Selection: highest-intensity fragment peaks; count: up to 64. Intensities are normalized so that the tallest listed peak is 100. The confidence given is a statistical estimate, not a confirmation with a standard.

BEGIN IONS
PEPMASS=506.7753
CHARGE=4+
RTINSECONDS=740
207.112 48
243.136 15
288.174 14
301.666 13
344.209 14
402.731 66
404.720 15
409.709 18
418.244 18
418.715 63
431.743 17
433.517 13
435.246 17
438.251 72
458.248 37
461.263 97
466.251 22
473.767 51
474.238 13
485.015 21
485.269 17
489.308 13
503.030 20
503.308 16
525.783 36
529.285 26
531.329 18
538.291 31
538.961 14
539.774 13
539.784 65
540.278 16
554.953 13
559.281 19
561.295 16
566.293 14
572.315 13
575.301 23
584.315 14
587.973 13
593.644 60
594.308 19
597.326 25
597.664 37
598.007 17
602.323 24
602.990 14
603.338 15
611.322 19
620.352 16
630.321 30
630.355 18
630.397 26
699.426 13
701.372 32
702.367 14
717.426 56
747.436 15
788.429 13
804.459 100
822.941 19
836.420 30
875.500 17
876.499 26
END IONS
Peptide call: SFKRTSELEAASSVREVK (prob. 0.99)
PTMs: none
Matched intensity: 57%
Bonds covered: 12 of 17
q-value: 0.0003
Order not fixed by the main ion series: K3-T5, S6-E7, R15-E16, V17-K18
Fragment ions:
a2: 207.11
internal EL: 243.14
y7++: 402.73
b7-H2O++: 409.71
b7++: 418.72
y8++: 438.25
b8-H2O++: 466.25
y9++: 473.77
y17++++: 485.02
y17++++ isotope: 485.27
y10-H2O++: 529.29
y4: 531.33
y10++: 538.29
b9++: 539.78
b10-H2O++: 566.29
b10++: 575.30
b16+++: 593.64
y16+++: 597.33
y16+++ isotope: 597.66
b5: 620.35
y5: 630.40
y6-H2O: 699.43
y6: 717.43
y7: 804.46
y15-NH3++: 822.94
b7: 836.42
y8: 875.50

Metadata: The sample was sourced from Mus musculus. Recorded for this sample: material: muscle; extract: endogenous peptide extract. The analysis was done without digesting the sample with a protease. Spectrometer: timsTOF HT.